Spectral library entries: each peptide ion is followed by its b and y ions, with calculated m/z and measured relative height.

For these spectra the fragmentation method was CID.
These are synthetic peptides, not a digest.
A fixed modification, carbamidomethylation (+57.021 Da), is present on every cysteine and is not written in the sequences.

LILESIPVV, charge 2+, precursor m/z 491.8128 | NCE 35
217.155 : 3 y2;
227.175 : 2 b2;
314.207 : 50 y3;
340.259 : 1 b3;
427.292 : 4 y4;
469.302 : 100 b4;
514.324 : 6 y5;
556.334 : 4 b5;
643.366 : 2 y6;
669.418 : 54 b6;
756.450 : 5 y7;
766.471 : 3 b7;
865.539 : 29 b8;
869.534 : 2 y8

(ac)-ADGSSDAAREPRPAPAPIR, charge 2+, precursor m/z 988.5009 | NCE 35
385.256 : 1 y3;
487.798 : 2 y9^2+;
552.320 : 1 y10^2+;
553.346 : 1 y5;
624.383 : 4 y6;
628.287 : 1 b12^2+;
630.370 : 3 y11^2+;
665.889 : 2 y12^2+;
701.407 : 79 y13^2+;
721.436 : 5 y7;
758.921 : 4 y14^2+;
796.377 : 18 b16^2+;
802.437 : 1 y15^2+;
844.903 : 16 b17^2+;
845.953 : 6 y16^2+;
873.370 : 7 b9;
874.464 : 100 y17^2+;
901.445 : 55 b18^2+;
931.977 : 3 y18^2+;
974.589 : 24 y9;
1002.412 : 12 b10;
1103.632 : 4 y10

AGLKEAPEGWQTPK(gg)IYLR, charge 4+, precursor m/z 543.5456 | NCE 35
175.119 : 1 y1;
185.626 : 1 b4^2+;
226.137 : 2 y3^2+;
242.150 : 2 b3;
282.679 : 3 y4^2+;
285.666 : 4 b6^2+;
288.203 : 6 y2;
334.192 : 16 b7^2+;
370.245 : 2 b4;
378.221 : 2 y8^3+;
398.714 : 53 b8^2+;
403.748 : 3 y5^2+;
427.224 : 17 b9^2+;
440.247 : 13 y9^3+;
451.266 : 27 y3;
452.274 : 62 y6^2+;
459.254 : 29 y10^3+;
499.287 : 6 b5;
502.268 : 2 y11^3+;
502.798 : 14 y7^2+;
520.264 : 17 b10^2+;
534.619 : 100 y12^3+;
558.298 : 25 y13^3+;
564.350 : 23 y4;
566.827 : 15 y8^2+;
570.325 : 68 b6;
574.305 : 3 b15^3+;
584.293 : 8 b11^2+;
628.660 : 3 b16^3+;
634.817 : 28 b12^2+;
644.011 : 14 y15^3+;
659.867 : 22 y9^2+;
666.355 : 2 b17^3+;
667.377 : 2 b7;
681.706 : 32 y16^3+;
683.344 : 5 b13^2+;
688.378 : 69 y10^2+;
700.713 : 13 y17^3+;
752.899 : 22 y11^2+;
796.420 : 14 b8;
801.425 : 6 y12^2+;
804.412 : 23 b14^2+;
806.488 : 1 y5;
853.441 : 8 b9;
860.954 : 7 b15^2+;
903.541 : 6 y6;
1004.589 : 2 y7

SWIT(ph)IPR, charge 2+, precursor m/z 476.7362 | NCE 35
175.119 : 3 y1;
272.172 : 56 y2;
274.119 : 97 b2;
340.181 : 5 y5^2+;
385.256 : 16 y3;
387.203 : 16 b3;
433.220 : 13 y6^2+;
566.270 : 26 y4;
568.217 : 2 b4;
679.354 : 100 y5;
681.301 : 10 b5;
778.354 : 2 b6

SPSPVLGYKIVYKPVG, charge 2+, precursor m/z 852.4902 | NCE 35
272.124 : 24 b3;
369.177 : 3 b4;
400.255 : 11 y4;
465.258 : 2 b9^2+;
468.245 : 9 b5;
562.329 : 4 y10^2+;
563.319 : 20 y5;
571.334 : 2 b11^2+;
581.329 : 18 b6;
618.871 : 4 y11^2+;
638.351 : 8 b7;
652.866 : 5 b12^2+;
662.387 : 11 y6;
668.405 : 8 y12^2+;
716.932 : 100 y13^2+;
760.448 : 48 y14^2+;
765.440 : 20 b14^2+;
775.471 : 12 y7;
801.414 : 21 b8;
808.974 : 23 y15^2+;
814.974 : 75 b15^2+;
903.566 : 9 y8;
929.509 : 7 b9;
1042.593 : 13 b10;
1066.630 : 7 y9;
1123.651 : 28 y10;
1141.662 : 33 b11;
1236.735 : 9 y11;
1304.725 : 34 b12;
1432.856 : 79 y13;
1519.888 : 2 y14

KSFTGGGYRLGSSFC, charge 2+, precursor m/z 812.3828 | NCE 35
318.161 : 1 b7^2+;
326.117 : 13 y2;
363.203 : 3 b3;
413.149 : 3 y3;
464.250 : 5 b4;
500.181 : 2 y4;
521.272 : 5 b5;
534.285 : 2 b10^2+;
557.202 : 4 y5;
562.796 : 2 b11^2+;
578.293 : 3 b6;
580.761 : 2 y11^2+;
606.312 : 8 b12^2+;
631.285 : 7 y12^2+;
635.315 : 8 b7;
649.828 : 20 b13^2+;
670.286 : 12 y6;
704.819 : 3 y13^2+;
723.362 : 100 b14^2+;
748.335 : 8 y14^2+;
798.378 : 10 b8;
826.388 : 24 y7;
954.479 : 21 b9;
989.451 : 16 y8;
1046.472 : 24 y9;
1067.563 : 21 b10;
1103.494 : 47 y10;
1124.585 : 12 b11;
1160.515 : 100 y11;
1211.617 : 5 b12;
1261.563 : 60 y12;
1298.649 : 4 b13;
1408.631 : 43 y13;
1445.717 : 11 b14;
1495.663 : 69 y14

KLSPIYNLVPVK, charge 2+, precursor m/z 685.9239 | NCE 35
242.186 : 6 b2;
246.181 : 2 y2;
329.218 : 9 b3;
343.234 : 55 y3;
408.734 : 2 b7^2+;
416.750 : 1 y7^2+;
426.271 : 3 b4;
442.302 : 11 y4;
465.276 : 2 b8^2+;
473.292 : 4 y8^2+;
514.811 : 5 b9^2+;
521.818 : 16 y9^2+;
539.355 : 5 b5;
555.386 : 8 y5;
563.337 : 5 b10^2+;
565.334 : 12 y10^2+;
612.871 : 21 b11^2+;
621.876 : 12 y11^2+;
669.429 : 22 y6;
702.419 : 5 b6;
816.461 : 9 b7;
832.493 : 16 y7;
929.545 : 8 b8;
945.577 : 5 y8;
1028.614 : 100 b9;
1042.630 : 66 y9;
1125.667 : 3 b10;
1129.662 : 64 y10;
1224.735 : 19 b11;
1242.746 : 29 y11

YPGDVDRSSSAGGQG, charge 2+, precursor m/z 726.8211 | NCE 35
261.119 : 3 y3;
318.141 : 6 y4;
389.178 : 4 y5;
433.172 : 9 b4;
476.210 : 4 y6;
532.240 : 6 b5;
563.242 : 4 y7;
568.252 : 6 y12^2+;
596.765 : 7 b12^2+;
645.289 : 32 y14^2+;
647.267 : 15 b6;
650.274 : 7 y8;
689.305 : 100 b14^2+;
803.368 : 9 b7;
806.375 : 14 y9;
890.400 : 7 b8;
921.402 : 16 y10;
977.432 : 11 b9;
1020.470 : 13 y11;
1064.464 : 8 b10;
1135.501 : 29 b11;
1192.519 : 29 y13;
1249.544 : 9 b13

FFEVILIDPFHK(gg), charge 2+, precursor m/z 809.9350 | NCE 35
261.156 : 2 y1;
295.144 : 11 b2;
398.215 : 7 y2;
424.187 : 20 b3;
492.269 : 2 y7^2+;
523.255 : 30 b4;
545.283 : 3 y3;
548.811 : 2 y8^2+;
636.339 : 40 b5;
642.336 : 81 y4;
662.867 : 7 y10^2+;
736.401 : 2 y11^2+;
749.423 : 67 b6;
757.363 : 100 y5;
862.507 : 40 b7;
870.447 : 81 y6;
977.534 : 20 b8;
983.531 : 78 y7;
1096.615 : 43 y8;
1195.683 : 10 y9;
1221.655 : 3 b10;
1324.726 : 3 y10;
1358.714 : 5 b11

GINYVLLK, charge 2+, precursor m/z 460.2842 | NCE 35
147.113 : 3 y1;
171.113 : 18 b2;
260.197 : 10 y2;
285.156 : 8 b3;
318.210 : 1 y5^2+;
373.281 : 6 y3;
375.231 : 14 y6^2+;
431.773 : 4 y7^2+;
448.219 : 4 b4;
472.349 : 6 y4;
547.287 : 4 b5;
635.413 : 15 y5;
660.372 : 12 b6;
749.456 : 100 y6;
773.456 : 12 b7

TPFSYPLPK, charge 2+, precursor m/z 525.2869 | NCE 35
199.108 : 9 b2;
244.166 : 20 y2;
346.176 : 14 b3;
426.237 : 47 y7^2+;
433.208 : 8 b4;
454.302 : 24 y4;
474.763 : 100 y8^2+;
596.271 : 5 b5;
617.366 : 26 y5;
704.398 : 42 y6;
806.408 : 20 b7;
851.466 : 40 y7;
903.461 : 2 b8;
948.519 : 3 y8

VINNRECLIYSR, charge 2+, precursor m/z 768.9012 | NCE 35
262.151 : 6 y2;
327.203 : 6 b3;
363.698 : 4 b6^2+;
425.214 : 47 y3;
443.714 : 4 b7^2+;
500.256 : 6 b8^2+;
538.298 : 33 y4;
548.782 : 22 y8^2+;
556.798 : 10 b9^2+;
597.347 : 43 b5;
605.803 : 18 y9^2+;
638.329 : 16 b10^2+;
651.382 : 29 y5;
662.825 : 20 y10^2+;
719.367 : 24 y11^2+;
726.389 : 41 b6;
811.413 : 65 y6;
886.420 : 16 b7;
940.456 : 61 y7;
999.504 : 43 b8;
1096.557 : 4 y8;
1112.588 : 100 b9;
1275.651 : 39 b10;
1362.683 : 37 b11

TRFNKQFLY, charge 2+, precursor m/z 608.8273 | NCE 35
182.081 : 3 y1;
258.156 : 17 b2;
295.165 : 13 y2;
324.185 : 9 b5^2+;
388.214 : 11 b6^2+;
405.224 : 10 b3;
406.719 : 9 y6^2+;
442.234 : 4 y3;
461.748 : 18 b7^2+;
518.290 : 100 b8^2+;
519.267 : 41 b4;
558.303 : 3 y8^2+;
570.292 : 8 y4;
647.362 : 38 b5;
698.387 : 4 y5;
775.421 : 43 b6;
812.430 : 1 y6;
922.489 : 27 b7;
959.499 : 5 y7;
1035.573 : 2 b8